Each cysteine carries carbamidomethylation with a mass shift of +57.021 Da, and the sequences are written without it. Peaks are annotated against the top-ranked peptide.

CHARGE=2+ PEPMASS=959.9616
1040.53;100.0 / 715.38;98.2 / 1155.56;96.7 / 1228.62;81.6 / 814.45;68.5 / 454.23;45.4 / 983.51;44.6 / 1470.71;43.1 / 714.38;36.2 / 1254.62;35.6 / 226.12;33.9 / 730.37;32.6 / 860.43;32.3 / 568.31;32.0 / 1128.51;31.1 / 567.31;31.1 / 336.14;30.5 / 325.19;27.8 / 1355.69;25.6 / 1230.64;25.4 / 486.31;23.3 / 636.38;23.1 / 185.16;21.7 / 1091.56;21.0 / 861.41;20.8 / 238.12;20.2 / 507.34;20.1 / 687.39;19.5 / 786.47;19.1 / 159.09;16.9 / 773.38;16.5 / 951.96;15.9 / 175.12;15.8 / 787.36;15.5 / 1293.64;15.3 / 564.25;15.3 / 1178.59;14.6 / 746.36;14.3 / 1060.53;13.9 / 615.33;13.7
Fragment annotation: [(175.12, "y1"), (336.14, "b3"), (486.31, "y4"), (564.25, "b5"), (730.37, "y6"), (746.36, "b7-H2O"), (983.51, "y9"), (1040.53, "y10"), (1155.56, "y11"), (1254.62, "y12"), (1355.69, "y13"), (1470.71, "y14")]
Putative IDs: {"FGMLDTVDGPGVEDTPLR": "very high"}
Mods: none
Formula: C83H131N21O29S
Intensity explained: 36%
Bond coverage: 10 of 17
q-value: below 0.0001
From protein: Myosin phosphatase Rho-interacting protein (Mprip, A0A9J7GDH0)

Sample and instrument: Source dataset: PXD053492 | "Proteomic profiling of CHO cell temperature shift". Sample from Cricetulus griseus. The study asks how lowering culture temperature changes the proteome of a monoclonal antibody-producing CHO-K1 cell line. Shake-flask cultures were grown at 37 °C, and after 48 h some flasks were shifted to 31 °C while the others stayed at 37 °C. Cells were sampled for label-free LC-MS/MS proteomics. Recorded for this sample: strain: CHO-K1 (monoclonal antibody producing); material: cells; medium: SFM-II; treatment: temperature shift to 31 °C. Digestion: trypsin. Instrument used: Orbitrap Eclipse. Fragmentation used: HCD.